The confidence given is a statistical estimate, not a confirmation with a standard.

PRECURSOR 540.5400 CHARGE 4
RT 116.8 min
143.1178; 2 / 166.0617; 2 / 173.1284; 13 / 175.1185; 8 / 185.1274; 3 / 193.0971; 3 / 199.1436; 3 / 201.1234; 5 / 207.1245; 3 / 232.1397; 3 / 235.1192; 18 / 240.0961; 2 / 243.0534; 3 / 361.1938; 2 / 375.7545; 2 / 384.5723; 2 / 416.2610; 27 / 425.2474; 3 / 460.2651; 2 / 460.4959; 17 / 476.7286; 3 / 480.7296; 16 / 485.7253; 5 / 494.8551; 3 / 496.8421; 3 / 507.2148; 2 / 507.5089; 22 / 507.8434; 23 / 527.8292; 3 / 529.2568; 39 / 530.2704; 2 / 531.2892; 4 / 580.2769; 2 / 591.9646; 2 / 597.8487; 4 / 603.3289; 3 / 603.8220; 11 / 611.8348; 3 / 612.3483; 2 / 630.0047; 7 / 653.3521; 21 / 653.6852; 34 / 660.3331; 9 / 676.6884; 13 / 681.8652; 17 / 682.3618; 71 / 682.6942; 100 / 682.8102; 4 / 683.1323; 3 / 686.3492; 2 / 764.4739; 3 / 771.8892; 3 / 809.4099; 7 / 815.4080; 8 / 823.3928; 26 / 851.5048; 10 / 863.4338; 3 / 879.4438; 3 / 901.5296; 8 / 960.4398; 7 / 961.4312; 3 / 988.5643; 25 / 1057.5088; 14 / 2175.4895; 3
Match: LSALRPIVN[+0.9840]HPHYEDAGLR [65%] or LSALRPIVNHPHYEDAGLR via the M+1 peak [35%]
The extra dalton could be deamidation or an isotope peak.
Source protein: Protein C-mannosyl-transferase DPY19L1 (DPY19L1, Q2PZI1)
Protein positions: 564-582
Measured neutral mass: 2158.131 Da
Peak labels (best match):
682.69 → y18+++
529.26 → y9++
653.69 → y17+++
416.26 → y4+
823.39 → y7+
235.12 → HP internal
480.73 → y8++
1057.51 → y9+
173.13 → a2+
660.33 → y6+
175.12 → y1+
960.44 → y8+
630.00 → y16+++
201.12 → b2+
531.29 → y5+
185.13 → AL internal
207.12 → HP-CO internal
879.44 → y15-NH3++
863.43 → b15-H2O++

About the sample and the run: Species sampled: Homo sapiens. The study develops improved snoRNA-based (47snoMEN) vectors for gene knock-down and protein replacement in human cells. SILAC proteomics compared the steady-state proteome of a stable U2OS GFP-SMN1 protein replacement line made with the 47snoMEN vector against the parental U2OS line, in three independent experiments with peptide fractionation. The sample: strain: U2OS; material: whole cell lysate; method: SILAC (light vs heavy arginine), Q Exactive Top10 DDA. Protein cleavage by trypsin. Note that fragmentation was by HCD.